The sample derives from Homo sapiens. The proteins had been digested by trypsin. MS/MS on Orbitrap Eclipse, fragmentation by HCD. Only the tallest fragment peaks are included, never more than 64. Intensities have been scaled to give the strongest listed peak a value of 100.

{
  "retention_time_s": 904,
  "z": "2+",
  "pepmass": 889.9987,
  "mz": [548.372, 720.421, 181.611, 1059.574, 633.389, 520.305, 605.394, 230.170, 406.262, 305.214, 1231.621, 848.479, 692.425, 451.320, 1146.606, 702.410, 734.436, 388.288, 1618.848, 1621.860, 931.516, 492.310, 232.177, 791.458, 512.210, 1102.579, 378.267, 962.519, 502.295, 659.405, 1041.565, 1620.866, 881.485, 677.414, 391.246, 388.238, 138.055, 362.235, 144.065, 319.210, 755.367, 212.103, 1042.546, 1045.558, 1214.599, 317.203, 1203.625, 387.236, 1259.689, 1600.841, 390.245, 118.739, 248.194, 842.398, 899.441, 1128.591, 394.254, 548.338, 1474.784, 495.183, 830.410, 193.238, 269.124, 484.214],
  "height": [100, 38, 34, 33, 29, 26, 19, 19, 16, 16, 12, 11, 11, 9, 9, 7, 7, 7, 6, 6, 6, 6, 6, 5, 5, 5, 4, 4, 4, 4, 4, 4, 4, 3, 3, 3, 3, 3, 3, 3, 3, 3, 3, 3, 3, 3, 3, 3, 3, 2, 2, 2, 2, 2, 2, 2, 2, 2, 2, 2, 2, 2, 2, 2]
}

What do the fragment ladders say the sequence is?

Precursor m/z 889.9987 at 2+ works out to 1777.983 Da neutral mass.

y ladder (C-terminus first), start = water + proton (19.018):
y1 451.320: +432.302 = K(+304.21)
y2 548.372: +97.052 = P
y3 677.414: +129.042 = E
y4 734.436: +57.022 = G
y5 791.458: +57.022 = G
y6 848.479: +57.021 = G
y7 962.519: +114.040 = N
y8 1059.574: +97.055 = P
y9 1146.606: +87.032 = S
y10 1259.689: +113.083 = L/I
Gap between the last y ion and the whole peptide (MH+): 519.30 = a gap that could be N + T, or Q + S, after taking off the terminal +304.21

From the N-terminus, the b series, with one proton (1.007) as its origin:
b1 406.262: +405.255 = T with the terminal +304.21
b2 520.305: +114.043 = N
b3 633.389: +113.084 = L/I
b4 720.421: +87.032 = S
b6 931.516: +211.095 = a gap that could be N + P
b ion 1045.558: +114.042 = a gap consistent with N, or G + G
b ion 1102.579: +57.021 = G
b ion 1231.621: +129.042 = E
Final b -> MH+ less water: 529.36 = a gap that could be K(+304.21) + P

Peptide matched to the spectrum: (+304.21)-TNLSPNGGGEPK(+304.21), computed mass 1777.982 Da. The masses do not tell L from I, so that choice is not read from the ladders.

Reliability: secure, 99%
Assignments: [(451.320, "y1"), (548.372, "y2"), (677.414, "y3"), (734.436, "y4"), (791.458, "y5"), (848.479, "y6"), (962.519, "y7"), (1059.574, "y8"), (1146.606, "y9"), (1259.689, "y10"), (406.262, "b1"), (520.305, "b2"), (633.389, "b3"), (720.421, "b4"), (931.516, "b6"), (1045.558, "b8"), (1102.579, "b9"), (1231.621, "b10"), (659.405, "y3-H2O"), (1041.565, "y8-H2O"), (1042.546, "y8-NH3"), (1128.591, "y9-H2O"), (502.295, "b2-H2O"), (702.410, "b4-H2O"), (1214.599, "b10-NH3"), (378.267, "a1"), (492.310, "a2"), (605.394, "a3"), (692.425, "a4"), (1203.625, "a10"), (881.485, "prec-NH3(2+)"), (212.103, "internal PN"), (269.124, "internal PNG"), (512.210, "internal PNGGGE"), (305.214, "whole tag")]